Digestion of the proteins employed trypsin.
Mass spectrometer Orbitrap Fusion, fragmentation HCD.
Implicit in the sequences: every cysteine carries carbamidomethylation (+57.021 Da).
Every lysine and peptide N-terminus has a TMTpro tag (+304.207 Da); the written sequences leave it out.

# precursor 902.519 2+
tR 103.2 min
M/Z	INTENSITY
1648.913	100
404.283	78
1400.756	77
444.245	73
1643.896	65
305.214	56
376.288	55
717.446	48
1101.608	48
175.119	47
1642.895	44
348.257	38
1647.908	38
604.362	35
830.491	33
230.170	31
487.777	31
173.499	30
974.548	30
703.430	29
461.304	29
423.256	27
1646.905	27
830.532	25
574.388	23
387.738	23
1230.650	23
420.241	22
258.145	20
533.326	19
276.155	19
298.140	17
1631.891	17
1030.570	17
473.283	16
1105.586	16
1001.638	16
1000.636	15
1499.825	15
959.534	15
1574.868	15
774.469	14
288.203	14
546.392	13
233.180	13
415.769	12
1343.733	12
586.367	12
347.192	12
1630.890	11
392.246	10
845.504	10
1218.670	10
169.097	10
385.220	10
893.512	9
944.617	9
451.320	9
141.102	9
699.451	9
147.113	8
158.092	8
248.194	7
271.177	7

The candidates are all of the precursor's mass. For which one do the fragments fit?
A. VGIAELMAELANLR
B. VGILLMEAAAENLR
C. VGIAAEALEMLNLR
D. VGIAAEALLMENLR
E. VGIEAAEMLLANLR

The answer is E.

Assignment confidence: 0.99
Marked peaks:
158.092	y1-NH3+
175.119	y1+
271.177	y2-NH3+
288.203	y2+
305.214	intact tag
376.288	a1+
385.220	y3-NH3+
404.283	b1+
461.304	b2+
473.283	y4+
546.392	a3+
574.388	b3+
586.367	y5+
699.451	y6+
703.430	b4+
774.469	b5+
830.491	y7+
845.504	b6+
893.512	parent-H2O++
959.534	y8+
974.548	b7+
1030.570	y9+
1101.608	y10+
1105.586	b8+
1218.670	b9+
1230.650	y11+
1343.733	y12+
1400.756	y13+